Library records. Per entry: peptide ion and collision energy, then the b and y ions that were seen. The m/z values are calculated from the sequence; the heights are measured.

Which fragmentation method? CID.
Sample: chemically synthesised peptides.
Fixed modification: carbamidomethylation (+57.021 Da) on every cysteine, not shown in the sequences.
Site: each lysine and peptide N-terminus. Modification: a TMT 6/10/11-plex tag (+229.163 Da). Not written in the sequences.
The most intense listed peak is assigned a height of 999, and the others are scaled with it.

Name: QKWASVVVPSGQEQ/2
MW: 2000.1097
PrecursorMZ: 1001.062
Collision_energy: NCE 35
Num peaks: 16
629.39 120 b7(2+)
645.28 470 y6
678.92 140 b8(2+)
715.49 20 b2
727.45 20 b9(2+)
744.35 120 y7
770.97 20 b10(2+)
843.42 10 y8
863.51 50 b12(2+)
901.57 30 b3
928.03 150 b13(2+)
972.60 50 b4
1059.64 40 b5
1158.70 120 b6
1257.77 330 b7
1356.84 999 b8

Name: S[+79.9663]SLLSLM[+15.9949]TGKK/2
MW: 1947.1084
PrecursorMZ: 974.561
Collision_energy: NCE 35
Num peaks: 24
376.28 200 y1
397.17 30 b1
576.36 30 y6(2+)
597.28 40 b3
619.88 60 y7(2+)
676.42 30 y8(2+)
710.37 110 b4
732.96 10 y9(2+)
733.53 50 y2
776.48 130 y10(2+)
786.93 999 b10(2+)
790.56 130 y3
797.40 30 b5
891.60 100 y4
910.48 799 b6
1038.64 110 y5
1057.52 20 b7
1151.72 60 y6
1215.59 10 b9
1238.75 140 y7
1351.84 40 y8
1464.92 20 y9
1551.95 50 y10
1572.85 40 b10

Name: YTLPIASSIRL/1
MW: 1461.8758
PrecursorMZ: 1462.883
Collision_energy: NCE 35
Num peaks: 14
494.28 100 b2
575.35 20 y5
607.37 360 b3
646.39 30 y6
704.42 60 b4
817.50 240 b5
856.53 160 y8
888.54 260 b6
969.61 180 y9
975.57 150 b7
1062.60 150 b8
1070.66 60 y10
1175.69 170 b9
1331.79 999 b10

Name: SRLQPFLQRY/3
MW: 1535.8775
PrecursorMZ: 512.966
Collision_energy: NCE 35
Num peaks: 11
237.16 333 b2(2+)
357.73 500 b4(2+)
412.23 333 y6(2+)
466.24 666 y3
479.79 999 b6(2+)
536.33 999 b7(2+)
579.32 500 y4
586.39 500 b3
600.36 999 b8(2+)
726.39 333 y5
823.45 999 y6

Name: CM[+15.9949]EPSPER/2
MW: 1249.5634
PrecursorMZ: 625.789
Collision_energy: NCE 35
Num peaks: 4
585.30 999 y5
666.28 555 b3
850.36 222 b5
1076.46 222 b7

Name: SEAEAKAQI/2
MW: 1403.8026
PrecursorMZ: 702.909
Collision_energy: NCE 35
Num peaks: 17
317.20 40 b1
344.73 20 y4(2+)
446.24 180 b2
517.28 70 b3
537.81 320 b6(2+)
544.81 20 y8(2+)
573.33 460 b7(2+)
637.36 939 b8(2+)
646.32 999 b4
688.46 110 y4
717.36 50 b5
759.49 190 y5
888.54 80 y6
959.57 210 y7
1074.62 20 b6
1088.61 60 y8
1145.66 30 b7

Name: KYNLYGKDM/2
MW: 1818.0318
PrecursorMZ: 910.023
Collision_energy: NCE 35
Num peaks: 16
570.84 11 b5(2+)
587.43 135 b1
616.81 11 y8(2+)
622.34 22 y3
679.36 112 y4
750.49 56 b2
777.98 191 b7(2+)
835.50 999 b8(2+)
842.43 123 y5
864.53 135 b3
955.51 45 y6
977.62 67 b4
1069.55 67 y7
1140.68 90 b5
1197.70 34 b6
1232.62 146 y8

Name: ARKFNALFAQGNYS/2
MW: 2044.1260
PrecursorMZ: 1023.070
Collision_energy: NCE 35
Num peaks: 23
301.21 78 b1
457.31 234 b2
568.24 16 y5
630.40 687 b7(2+)
639.27 16 y6
703.94 156 b8(2+)
739.46 62 b9(2+)
786.34 94 y7
794.92 78 y12(2+)
803.49 234 b10(2+)
814.57 31 b3
832.00 999 b11(2+)
872.97 78 y13(2+)
889.02 359 b12(2+)
899.43 203 y8
961.63 140 b4
970.46 203 y9
1146.71 31 b6
1231.57 47 y11
1259.80 62 b7
1406.87 31 b8
1477.90 31 b9
1605.96 16 b10

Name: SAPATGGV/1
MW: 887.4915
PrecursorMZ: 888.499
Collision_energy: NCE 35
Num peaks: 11
317.20 310 b1
333.18 70 y4
388.24 999 b2
404.21 10 y5
485.29 70 b3
501.27 819 y6
556.33 749 b4
572.30 280 y7
657.38 939 b5
714.40 779 b6
771.42 819 b7

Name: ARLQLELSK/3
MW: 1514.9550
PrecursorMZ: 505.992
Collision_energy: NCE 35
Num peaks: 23
229.16 122 b2(2+)
232.16 20 y2(2+)
285.70 41 b3(2+)
301.21 20 b1
349.73 163 b4(2+)
376.28 347 y1
406.27 122 b5(2+)
457.31 143 b2
463.31 999 y2
470.79 754 b6(2+)
473.79 82 y6(2+)
527.33 163 b7(2+)
570.39 204 b3
570.85 102 b8(2+)
576.39 856 y3
608.38 20 y8(2+)
698.45 41 b4
705.43 326 y4
811.54 20 b5
818.52 102 y5
940.58 102 b6
1053.66 61 b7
1140.69 20 b8

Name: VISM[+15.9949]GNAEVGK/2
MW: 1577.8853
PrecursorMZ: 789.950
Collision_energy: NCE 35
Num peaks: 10
329.24 333 b1
433.30 666 y2
442.32 666 b2
529.35 333 b3
532.37 999 y3
903.51 333 y7
1047.53 666 b8
1137.58 666 y9
1146.60 333 b9
1250.66 333 y10